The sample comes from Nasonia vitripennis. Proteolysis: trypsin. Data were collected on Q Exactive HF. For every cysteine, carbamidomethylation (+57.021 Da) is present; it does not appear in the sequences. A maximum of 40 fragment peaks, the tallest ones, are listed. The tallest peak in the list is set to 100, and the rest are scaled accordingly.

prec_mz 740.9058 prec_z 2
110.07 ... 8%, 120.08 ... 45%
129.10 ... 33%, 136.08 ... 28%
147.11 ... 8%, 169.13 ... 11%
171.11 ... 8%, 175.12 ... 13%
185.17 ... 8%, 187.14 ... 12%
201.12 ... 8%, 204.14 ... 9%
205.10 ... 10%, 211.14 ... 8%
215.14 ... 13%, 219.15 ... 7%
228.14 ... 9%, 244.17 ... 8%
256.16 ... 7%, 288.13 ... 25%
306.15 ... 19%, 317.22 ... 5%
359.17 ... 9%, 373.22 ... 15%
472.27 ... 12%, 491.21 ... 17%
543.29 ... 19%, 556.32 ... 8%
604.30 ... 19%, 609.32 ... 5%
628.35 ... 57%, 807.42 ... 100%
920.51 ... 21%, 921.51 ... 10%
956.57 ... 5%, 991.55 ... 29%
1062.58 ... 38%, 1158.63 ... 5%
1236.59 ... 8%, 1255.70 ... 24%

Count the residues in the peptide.
It contains 14 residues.

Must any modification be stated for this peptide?
The answer is no.

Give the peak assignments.
F immonium (120.08), y1-H2O (129.10), Y immonium (136.08), y1 (147.11), int. IG (171.11), int. TI-CO (187.14), y2 (204.14), b2 (205.10), int. IP (211.14), int. TI (215.14), int. IAA (256.16), b3-H2O (288.13), b3 (306.15), y3 (317.22), int. PTYE (491.21), b6-H2O (543.29), int. PTYEI (604.30), y5 (609.32), y7 (807.42), y8 (920.51), y9 (991.55), y10 (1062.58), y11-NH3 (1158.63)

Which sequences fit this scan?
FGTIAAIPTYEIGK [99%]

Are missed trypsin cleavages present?
The peptide contains none.

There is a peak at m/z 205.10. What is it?
m/z 205.10 corresponds to b2, i.e. the first 2 residues (FG), charge 1+.

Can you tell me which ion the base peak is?
The identity of the m/z 807.42 peak is y7: the last 7 residues (PTYEIGK), charge 1+.